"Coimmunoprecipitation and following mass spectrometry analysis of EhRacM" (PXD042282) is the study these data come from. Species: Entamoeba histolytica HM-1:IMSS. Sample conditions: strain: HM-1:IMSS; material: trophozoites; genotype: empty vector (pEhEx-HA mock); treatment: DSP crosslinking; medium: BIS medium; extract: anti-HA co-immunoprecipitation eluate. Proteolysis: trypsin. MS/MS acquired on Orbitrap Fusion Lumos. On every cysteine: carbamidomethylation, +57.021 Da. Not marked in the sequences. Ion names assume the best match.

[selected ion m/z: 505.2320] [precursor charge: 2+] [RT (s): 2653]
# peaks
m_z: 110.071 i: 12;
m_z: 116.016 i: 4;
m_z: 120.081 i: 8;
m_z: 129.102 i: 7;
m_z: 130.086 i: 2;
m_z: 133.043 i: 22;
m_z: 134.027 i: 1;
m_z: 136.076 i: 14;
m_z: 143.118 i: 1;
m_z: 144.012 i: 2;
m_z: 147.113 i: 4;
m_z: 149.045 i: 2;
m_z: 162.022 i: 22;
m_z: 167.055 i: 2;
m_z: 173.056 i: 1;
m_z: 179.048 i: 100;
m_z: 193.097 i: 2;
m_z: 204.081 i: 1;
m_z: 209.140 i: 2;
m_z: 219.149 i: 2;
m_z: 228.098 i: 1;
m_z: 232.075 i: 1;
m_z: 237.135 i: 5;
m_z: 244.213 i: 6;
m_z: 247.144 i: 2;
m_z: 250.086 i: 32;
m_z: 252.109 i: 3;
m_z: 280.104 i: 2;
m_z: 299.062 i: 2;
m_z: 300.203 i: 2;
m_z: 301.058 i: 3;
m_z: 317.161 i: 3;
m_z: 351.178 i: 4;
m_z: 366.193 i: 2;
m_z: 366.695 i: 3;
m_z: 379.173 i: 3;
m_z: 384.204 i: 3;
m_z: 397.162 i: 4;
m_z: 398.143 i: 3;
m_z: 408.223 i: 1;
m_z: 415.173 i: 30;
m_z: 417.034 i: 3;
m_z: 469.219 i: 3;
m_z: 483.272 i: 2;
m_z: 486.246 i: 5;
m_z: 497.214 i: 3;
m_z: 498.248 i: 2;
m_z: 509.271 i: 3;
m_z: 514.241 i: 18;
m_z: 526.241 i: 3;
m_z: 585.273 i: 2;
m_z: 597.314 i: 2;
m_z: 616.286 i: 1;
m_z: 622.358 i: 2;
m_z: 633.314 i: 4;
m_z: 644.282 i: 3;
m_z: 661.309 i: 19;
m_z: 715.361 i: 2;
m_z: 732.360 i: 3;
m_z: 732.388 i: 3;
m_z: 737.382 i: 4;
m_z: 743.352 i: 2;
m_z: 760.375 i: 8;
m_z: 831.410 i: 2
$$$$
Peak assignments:
- 179.048: y(1) +C
- 250.086: y(2) +A
- 415.173: b(3) +YNH
- 514.241: b(4) +V
- 661.309: b(5) +F
- 760.375: b(6) +V
- 831.410: b(7) +A
- 232.075: y(2)-H2O
- 397.162: b(3)-H2O
- 398.143: b(3)-NH3
- 497.214: b(4)-NH3
- 644.282: b(5)-NH3
- 743.352: b(6)-NH3
- 486.246: a(4)
- 633.314: a(5)
- 732.388: a(6)
- 209.140: internal HV-CO
- 219.149: internal VF-CO
- 237.135: internal HV
- 247.144: internal VF
- 252.109: internal NH
- 351.178: internal NHV
- 384.204: internal HVF
- 483.272: internal HVFV
- 498.248: internal NHVF
- 110.071: Imm-H
- 120.081: Imm-F
- 133.043: Imm-C(cam)
- 136.076: Imm-Y
Best hit: YNHVFVAC
Confidence in the match: 0.99
Modifications: only the fixed ones
Calculated monoisotopic mass: 1008.4487 Da
Precursor error: +0.7 ppm
Matched intensity: 75%
Backbone bonds with an ion: 5 of 7
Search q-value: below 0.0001
Protein match: Actin-related protein 3, putative (EHI_198930, C4LWT9)
Protein positions: 409-416
Taxon: Entamoeba histolytica